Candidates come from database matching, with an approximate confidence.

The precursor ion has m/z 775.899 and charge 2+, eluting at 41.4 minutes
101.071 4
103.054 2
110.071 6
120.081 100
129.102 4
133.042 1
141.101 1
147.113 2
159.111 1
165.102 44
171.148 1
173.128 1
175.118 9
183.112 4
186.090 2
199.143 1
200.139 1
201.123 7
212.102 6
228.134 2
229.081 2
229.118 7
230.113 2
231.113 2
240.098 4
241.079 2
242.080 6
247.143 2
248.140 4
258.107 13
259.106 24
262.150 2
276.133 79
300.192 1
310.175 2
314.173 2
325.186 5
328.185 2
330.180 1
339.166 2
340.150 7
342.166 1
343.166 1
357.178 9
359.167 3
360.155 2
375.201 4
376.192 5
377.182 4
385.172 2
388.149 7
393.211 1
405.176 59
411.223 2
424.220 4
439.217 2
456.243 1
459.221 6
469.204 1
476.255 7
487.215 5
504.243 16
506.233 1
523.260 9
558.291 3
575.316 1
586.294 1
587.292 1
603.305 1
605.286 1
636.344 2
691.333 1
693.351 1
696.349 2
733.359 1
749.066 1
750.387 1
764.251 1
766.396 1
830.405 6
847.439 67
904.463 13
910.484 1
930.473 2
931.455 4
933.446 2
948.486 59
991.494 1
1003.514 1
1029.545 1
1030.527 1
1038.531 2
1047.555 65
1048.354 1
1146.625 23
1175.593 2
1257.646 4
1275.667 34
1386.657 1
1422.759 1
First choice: FQEVVTPNIFNSR
Match confidence: firm
Modifications: none; Calculated mass: 1549.7889 Da; Matched intensity: 81%; Cleavages seen: 11 of 12; From protein: Threonine--tRNA ligase 1, cytoplasmic (TARS1, P26639); Species: Homo sapiens; Observed mass: 1549.783 Da
Annotated peaks: immonium Q = 101.071, immonium F = 120.081, internal VV-CO = 171.148, internal VT-CO = 173.128, y1 = 175.118, internal VT-H2O = 183.112, internal VV = 199.143, internal NI-CO = 200.139, internal VT = 201.123, internal PN = 212.102, internal NI = 228.134, internal EV = 229.118, internal QE-CO = 230.113, internal QE-H2O = 240.098, a2 = 248.140, internal QE = 258.107, b2-NH3 = 259.106, y2 = 262.150, b2 = 276.133, internal VVT = 300.192, internal EVV-H2O = 310.175, internal PNI = 325.186, internal EVV = 328.185, internal QEV-H2O = 339.166, internal QEV = 357.178, y3-NH3 = 359.167, internal NIF = 375.201, y3 = 376.192, a3 = 377.182, b3-NH3 = 388.149, b3 = 405.176, y7²⁺ = 424.220, internal QEVV = 456.243, b4-NH3 = 487.215, b4 = 504.243, y4-NH3 = 506.233, y4 = 523.260, internal PNIFN = 586.294, y5 = 636.344, y6-NH3 = 733.359, y6 = 750.387, y7-NH3 = 830.405, y7 = 847.439, y8-H2O = 930.473, y8-NH3 = 931.455, y8 = 948.486, y9-H2O = 1029.545, y9-NH3 = 1030.527, y9 = 1047.555, y10 = 1146.625, y11-H2O = 1257.646, y11 = 1275.667

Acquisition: The analysed material came from Homo sapiens. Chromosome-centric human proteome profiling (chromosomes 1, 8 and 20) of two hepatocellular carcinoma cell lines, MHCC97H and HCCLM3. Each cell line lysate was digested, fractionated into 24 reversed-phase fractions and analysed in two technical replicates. Sample details: run type: fraction series; strain: HCCLM3; material: cells; health: hepatocellular carcinoma; method: Q Exactive, data-dependent LC-MS/MS. Fragmentation: HCD.